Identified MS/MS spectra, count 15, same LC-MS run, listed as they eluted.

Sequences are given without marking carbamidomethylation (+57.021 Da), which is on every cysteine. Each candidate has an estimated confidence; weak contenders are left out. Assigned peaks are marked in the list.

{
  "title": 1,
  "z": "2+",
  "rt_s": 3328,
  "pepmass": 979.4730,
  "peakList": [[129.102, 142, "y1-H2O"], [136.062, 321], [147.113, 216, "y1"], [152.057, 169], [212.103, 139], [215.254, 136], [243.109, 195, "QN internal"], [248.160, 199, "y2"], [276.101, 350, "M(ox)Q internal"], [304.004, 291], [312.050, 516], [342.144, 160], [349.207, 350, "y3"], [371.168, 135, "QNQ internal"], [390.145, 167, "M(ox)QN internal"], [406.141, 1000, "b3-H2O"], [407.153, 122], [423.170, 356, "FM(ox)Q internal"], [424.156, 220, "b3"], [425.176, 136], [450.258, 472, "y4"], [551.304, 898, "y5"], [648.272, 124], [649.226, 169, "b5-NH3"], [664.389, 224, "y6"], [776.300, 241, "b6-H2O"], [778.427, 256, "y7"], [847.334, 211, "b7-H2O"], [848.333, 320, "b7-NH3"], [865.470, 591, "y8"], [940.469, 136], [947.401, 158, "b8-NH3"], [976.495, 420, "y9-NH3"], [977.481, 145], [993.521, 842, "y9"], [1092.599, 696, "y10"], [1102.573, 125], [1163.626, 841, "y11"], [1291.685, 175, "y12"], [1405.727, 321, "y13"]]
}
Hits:
  EFM(ox)QNQAVQSNITTTTK selected as M+1: confident, 99%
PTMs: oxidation on M3
Formula: C81H133N23O31S
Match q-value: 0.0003

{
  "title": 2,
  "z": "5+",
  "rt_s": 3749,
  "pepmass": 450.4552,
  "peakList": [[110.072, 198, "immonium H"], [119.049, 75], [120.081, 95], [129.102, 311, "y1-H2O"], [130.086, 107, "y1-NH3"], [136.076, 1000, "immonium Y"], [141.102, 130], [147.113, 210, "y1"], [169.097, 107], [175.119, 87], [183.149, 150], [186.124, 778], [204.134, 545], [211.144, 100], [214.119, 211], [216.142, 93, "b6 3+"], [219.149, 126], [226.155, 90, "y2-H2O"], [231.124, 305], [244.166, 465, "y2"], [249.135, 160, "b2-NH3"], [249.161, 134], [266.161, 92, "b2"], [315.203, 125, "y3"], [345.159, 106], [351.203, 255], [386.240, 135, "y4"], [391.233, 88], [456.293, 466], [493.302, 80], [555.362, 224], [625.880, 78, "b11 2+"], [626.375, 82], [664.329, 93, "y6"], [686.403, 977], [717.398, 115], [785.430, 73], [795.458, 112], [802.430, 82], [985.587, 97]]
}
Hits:
  KHPILGTIRPHYAVDYAAPK selected as M+1: probable, 90%
PTMs: none
Formula: C105H163N29O26
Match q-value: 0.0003

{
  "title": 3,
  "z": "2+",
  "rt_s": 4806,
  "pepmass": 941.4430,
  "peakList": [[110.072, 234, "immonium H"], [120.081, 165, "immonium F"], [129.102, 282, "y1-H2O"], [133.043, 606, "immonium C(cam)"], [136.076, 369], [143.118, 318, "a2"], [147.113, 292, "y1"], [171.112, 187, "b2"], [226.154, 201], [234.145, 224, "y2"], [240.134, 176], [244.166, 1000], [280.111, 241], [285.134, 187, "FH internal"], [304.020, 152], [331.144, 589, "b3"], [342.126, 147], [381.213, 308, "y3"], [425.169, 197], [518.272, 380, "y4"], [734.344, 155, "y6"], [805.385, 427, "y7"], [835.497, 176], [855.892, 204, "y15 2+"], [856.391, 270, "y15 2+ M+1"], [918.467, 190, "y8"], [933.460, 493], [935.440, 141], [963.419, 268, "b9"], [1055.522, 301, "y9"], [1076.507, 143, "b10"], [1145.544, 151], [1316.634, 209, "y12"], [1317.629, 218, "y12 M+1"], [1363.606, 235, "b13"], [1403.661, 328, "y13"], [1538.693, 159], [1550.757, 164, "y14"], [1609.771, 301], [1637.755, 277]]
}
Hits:
  AVCFSGGFHIATDHFSK selected as M+1: confident, 99%
PTMs: only the fixed ones
Formula: C85H121N23O24S
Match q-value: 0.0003

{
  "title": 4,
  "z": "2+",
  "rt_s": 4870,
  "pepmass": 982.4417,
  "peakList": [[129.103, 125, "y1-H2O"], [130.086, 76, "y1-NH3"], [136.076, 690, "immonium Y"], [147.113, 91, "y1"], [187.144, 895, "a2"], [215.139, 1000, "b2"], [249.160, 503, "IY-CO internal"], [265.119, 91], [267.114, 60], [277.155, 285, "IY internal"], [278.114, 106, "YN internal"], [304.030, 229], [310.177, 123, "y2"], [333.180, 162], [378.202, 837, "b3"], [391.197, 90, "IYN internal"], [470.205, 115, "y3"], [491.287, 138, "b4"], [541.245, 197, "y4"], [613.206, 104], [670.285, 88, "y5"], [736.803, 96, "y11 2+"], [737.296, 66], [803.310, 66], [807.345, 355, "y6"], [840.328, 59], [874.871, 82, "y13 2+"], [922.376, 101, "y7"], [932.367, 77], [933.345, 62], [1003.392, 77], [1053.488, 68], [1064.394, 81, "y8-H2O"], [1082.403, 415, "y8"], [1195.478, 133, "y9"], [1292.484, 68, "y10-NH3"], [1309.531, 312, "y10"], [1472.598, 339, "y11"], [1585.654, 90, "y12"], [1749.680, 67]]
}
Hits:
  TIYIYNICDHEACYK selected as M+1: confident, 99%
PTMs: only the fixed ones
Formula: C87H127N21O27S2
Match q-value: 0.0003

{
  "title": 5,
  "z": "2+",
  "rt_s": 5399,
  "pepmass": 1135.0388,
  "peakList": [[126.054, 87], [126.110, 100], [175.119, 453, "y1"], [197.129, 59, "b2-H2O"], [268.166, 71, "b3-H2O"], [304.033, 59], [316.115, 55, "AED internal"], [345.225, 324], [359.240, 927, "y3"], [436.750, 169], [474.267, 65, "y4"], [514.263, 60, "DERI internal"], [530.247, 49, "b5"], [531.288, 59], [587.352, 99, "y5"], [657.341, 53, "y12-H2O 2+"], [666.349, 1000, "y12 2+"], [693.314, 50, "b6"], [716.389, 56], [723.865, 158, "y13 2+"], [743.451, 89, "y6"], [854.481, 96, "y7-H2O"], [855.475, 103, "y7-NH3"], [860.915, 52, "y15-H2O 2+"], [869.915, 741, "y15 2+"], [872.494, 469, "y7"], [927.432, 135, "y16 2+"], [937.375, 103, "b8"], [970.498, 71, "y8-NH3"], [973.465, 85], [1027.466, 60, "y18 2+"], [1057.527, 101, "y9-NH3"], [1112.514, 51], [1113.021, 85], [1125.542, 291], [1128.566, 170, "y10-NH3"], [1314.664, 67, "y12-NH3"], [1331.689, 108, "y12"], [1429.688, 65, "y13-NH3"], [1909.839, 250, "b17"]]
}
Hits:
  LTAEDYEDSVASDERIDALR selected as M+1: confident, 99%
PTMs: none
Formula: C94H150N26O39
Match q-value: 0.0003

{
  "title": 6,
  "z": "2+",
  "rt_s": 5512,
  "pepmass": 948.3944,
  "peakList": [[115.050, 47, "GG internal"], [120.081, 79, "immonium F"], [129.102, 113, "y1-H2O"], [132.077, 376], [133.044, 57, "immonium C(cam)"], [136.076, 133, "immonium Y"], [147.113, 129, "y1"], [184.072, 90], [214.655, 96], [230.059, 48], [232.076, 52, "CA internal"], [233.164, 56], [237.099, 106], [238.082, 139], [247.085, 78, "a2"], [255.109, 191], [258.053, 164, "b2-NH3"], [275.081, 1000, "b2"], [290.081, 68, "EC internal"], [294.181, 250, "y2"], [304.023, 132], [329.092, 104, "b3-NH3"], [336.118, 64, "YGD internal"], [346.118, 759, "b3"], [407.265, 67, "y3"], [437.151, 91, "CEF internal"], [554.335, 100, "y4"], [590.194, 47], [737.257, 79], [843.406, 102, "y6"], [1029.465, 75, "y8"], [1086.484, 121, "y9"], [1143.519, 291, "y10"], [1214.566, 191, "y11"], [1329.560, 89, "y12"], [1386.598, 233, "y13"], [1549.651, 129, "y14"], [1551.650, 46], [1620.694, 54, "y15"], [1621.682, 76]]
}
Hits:
  NCAYGDAGGGECEFIFK selected as M+1: confident, 99%
PTMs: only the fixed ones
Formula: C81H115N21O28S2
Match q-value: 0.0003

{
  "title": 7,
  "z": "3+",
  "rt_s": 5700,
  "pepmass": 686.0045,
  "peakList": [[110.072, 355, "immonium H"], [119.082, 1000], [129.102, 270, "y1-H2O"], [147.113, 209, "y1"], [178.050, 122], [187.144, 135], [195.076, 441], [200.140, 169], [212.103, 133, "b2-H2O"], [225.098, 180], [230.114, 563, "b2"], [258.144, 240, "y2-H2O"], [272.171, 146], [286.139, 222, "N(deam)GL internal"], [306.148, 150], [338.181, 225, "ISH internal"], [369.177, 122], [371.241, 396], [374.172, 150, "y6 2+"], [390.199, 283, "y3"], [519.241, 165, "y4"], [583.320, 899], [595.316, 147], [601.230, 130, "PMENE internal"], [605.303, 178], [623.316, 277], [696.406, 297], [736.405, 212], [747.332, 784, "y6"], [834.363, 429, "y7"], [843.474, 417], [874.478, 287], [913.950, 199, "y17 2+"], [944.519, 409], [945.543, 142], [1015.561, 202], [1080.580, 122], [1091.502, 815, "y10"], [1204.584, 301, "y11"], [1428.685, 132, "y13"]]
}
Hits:
  TQN(deam)GLISHIGSLSPMENEK: probable, 90%
PTMs: deamidation on N3
Formula: C86H142N24O32S
Precursor error: -1.3 ppm

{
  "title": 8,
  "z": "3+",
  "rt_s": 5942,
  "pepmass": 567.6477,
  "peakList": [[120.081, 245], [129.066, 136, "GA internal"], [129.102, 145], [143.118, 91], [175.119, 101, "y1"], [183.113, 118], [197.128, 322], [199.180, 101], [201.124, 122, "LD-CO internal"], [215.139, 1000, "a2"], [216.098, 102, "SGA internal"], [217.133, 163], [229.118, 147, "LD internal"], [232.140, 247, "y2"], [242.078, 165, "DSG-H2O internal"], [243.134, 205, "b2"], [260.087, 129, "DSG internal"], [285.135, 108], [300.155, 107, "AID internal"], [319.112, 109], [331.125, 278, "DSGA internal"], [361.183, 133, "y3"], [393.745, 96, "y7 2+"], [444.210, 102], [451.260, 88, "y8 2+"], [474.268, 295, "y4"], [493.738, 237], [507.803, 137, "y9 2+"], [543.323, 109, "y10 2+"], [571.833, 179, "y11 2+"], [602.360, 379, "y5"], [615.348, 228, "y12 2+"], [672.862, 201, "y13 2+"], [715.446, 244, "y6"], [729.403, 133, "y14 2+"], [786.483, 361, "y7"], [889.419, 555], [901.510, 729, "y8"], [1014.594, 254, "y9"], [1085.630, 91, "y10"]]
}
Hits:
  EILDSGAIDALKIEGR selected as M+1: confident, 99%
PTMs: none
Formula: C73H126N20O26
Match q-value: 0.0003

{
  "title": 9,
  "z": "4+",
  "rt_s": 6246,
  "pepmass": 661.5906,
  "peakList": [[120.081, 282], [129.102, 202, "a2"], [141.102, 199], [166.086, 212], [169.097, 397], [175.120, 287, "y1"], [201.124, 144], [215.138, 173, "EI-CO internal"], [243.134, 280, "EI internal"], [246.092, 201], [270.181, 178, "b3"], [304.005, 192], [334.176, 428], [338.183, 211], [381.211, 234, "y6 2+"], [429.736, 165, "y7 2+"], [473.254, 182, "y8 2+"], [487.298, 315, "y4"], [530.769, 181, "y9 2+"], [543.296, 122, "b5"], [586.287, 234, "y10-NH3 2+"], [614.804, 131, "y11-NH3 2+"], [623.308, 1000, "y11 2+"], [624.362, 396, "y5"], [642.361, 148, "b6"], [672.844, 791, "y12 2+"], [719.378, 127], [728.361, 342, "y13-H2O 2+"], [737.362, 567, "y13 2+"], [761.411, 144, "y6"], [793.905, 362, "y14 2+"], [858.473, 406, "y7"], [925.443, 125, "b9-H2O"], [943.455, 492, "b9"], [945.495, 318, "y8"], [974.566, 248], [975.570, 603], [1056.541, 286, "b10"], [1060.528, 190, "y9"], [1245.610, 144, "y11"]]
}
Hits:
  VGILCVGDEIIEVGQDSPHHNVVR selected as M+1: confident, 99%
PTMs: only the fixed ones
Formula: C113H184N34O37S
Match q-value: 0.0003

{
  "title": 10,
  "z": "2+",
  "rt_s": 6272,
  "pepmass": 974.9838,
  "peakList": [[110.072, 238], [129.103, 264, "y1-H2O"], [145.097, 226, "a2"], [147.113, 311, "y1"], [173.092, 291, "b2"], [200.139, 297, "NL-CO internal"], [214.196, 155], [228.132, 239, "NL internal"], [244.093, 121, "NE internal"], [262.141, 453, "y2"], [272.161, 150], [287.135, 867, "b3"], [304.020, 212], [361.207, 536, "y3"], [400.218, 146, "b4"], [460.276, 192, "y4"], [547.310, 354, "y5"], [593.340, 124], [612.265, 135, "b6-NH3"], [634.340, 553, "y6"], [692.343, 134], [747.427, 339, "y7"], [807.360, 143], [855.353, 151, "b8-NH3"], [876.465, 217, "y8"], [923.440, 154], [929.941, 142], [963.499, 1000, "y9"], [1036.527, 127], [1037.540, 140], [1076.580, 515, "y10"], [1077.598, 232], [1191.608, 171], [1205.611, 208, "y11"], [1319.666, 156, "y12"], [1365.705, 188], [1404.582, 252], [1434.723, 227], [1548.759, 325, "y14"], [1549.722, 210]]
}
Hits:
  TANLNDNEISELSSVVDK selected as M+1: confident, 98%
PTMs: none
Formula: C80H134N22O34
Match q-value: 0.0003

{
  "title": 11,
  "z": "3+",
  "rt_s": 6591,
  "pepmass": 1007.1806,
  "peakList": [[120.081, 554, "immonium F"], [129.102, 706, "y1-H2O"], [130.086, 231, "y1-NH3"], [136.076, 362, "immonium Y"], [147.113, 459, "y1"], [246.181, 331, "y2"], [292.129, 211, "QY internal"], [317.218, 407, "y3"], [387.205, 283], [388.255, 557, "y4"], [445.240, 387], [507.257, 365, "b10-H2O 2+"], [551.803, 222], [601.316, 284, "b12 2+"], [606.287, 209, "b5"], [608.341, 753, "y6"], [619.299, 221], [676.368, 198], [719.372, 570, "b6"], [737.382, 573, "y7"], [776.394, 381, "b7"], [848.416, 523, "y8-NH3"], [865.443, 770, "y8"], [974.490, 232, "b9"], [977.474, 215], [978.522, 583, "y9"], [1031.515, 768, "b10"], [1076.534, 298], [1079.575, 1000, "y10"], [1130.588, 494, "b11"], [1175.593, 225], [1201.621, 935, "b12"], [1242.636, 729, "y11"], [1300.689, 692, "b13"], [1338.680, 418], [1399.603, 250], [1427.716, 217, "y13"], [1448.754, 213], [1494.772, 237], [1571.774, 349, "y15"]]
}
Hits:
  KAYNELGPTGVAVFGSGQYTIQEGYAAVK selected as M+1: confident, 99%
PTMs: none
Formula: C137H208N34O43
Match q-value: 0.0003

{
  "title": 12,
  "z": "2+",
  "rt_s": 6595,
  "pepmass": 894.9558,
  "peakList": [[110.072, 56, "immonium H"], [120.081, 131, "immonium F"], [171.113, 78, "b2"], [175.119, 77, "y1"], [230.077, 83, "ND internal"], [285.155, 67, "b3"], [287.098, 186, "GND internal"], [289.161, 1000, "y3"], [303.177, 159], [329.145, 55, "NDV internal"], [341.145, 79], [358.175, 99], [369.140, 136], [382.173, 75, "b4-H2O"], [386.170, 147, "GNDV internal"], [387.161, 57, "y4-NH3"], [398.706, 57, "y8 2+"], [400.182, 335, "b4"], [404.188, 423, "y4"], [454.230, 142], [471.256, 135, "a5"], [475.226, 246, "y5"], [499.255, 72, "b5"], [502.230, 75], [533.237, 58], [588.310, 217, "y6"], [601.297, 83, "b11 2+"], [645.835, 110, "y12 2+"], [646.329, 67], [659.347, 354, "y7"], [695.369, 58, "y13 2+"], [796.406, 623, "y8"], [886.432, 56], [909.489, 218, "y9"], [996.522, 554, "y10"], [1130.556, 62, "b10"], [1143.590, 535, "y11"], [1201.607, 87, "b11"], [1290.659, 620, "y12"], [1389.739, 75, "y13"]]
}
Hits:
  IGNDVFFSIHALAN(deam)GGR: confident, 99%
PTMs: deamidation on N14
Formula: C80H121N23O24
Precursor error: +0.9 ppm
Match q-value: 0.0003

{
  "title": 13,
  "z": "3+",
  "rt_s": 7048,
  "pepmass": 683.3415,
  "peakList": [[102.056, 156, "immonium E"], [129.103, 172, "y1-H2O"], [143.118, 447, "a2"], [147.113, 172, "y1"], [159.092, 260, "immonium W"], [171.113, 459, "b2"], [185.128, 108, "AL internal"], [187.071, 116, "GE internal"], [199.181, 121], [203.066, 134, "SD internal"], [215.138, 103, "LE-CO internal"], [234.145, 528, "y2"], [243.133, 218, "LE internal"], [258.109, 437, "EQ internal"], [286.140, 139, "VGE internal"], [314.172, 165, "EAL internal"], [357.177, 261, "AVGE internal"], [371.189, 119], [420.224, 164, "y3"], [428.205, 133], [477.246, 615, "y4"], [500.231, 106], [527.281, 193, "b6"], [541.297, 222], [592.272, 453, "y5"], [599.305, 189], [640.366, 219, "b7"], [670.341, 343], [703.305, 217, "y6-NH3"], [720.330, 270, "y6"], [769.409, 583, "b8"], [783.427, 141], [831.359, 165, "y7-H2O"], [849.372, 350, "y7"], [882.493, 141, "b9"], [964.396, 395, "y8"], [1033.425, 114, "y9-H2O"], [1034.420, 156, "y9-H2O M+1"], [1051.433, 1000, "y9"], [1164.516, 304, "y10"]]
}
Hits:
  VAVGEALEILSDEQDGWSK selected as M+2: confident, 99%
PTMs: none
Formula: C89H140N22O33
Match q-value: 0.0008

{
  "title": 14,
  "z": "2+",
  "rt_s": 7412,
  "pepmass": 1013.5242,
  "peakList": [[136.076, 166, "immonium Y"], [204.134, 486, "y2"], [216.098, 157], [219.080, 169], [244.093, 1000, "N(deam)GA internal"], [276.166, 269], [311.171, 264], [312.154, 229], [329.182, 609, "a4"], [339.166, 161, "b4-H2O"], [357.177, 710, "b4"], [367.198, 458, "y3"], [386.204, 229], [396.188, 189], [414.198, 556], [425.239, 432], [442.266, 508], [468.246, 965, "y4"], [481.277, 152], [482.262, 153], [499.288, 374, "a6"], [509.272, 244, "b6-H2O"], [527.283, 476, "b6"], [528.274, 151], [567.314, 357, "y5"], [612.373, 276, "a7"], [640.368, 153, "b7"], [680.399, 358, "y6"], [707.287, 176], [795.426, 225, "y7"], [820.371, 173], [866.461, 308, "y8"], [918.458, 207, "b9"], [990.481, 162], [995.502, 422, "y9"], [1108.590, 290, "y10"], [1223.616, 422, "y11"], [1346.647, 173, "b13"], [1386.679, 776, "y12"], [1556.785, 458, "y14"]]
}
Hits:
  LN(deam)GALGIYDIEADLVTYGK: probable, 95%
PTMs: deamidation on N2
Formula: C92H144N20O31
Precursor error: +1.6 ppm
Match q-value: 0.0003

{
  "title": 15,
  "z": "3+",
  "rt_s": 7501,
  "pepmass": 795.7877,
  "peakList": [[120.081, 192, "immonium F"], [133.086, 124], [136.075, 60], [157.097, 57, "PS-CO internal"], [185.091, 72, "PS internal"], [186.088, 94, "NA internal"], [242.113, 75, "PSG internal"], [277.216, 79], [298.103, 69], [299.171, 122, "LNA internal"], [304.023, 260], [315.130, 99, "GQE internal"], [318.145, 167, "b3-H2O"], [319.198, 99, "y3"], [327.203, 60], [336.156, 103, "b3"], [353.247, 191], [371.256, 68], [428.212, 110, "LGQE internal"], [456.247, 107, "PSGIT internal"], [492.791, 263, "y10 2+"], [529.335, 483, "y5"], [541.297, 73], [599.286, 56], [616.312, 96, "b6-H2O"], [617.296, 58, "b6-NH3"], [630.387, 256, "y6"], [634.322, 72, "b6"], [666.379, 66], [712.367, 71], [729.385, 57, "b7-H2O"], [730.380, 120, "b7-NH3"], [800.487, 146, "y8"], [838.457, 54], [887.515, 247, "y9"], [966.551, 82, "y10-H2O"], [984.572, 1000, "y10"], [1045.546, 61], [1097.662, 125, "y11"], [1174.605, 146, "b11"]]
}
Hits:
  STFLNALLGQEILPSGITPITAK selected as M+1: probable, 90%
PTMs: none
Formula: C109H182N26O33
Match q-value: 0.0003

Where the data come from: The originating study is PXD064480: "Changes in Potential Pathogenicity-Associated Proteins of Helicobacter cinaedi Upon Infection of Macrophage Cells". Organism of origin: Helicobacter cinaedi CCUG 18818 = ATCC BAA-847. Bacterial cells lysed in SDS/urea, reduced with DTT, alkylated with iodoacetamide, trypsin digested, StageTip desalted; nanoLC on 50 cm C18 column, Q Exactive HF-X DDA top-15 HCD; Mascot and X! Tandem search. Experimental condition: strain: ATCC BAA-847. The digestion used trypsin.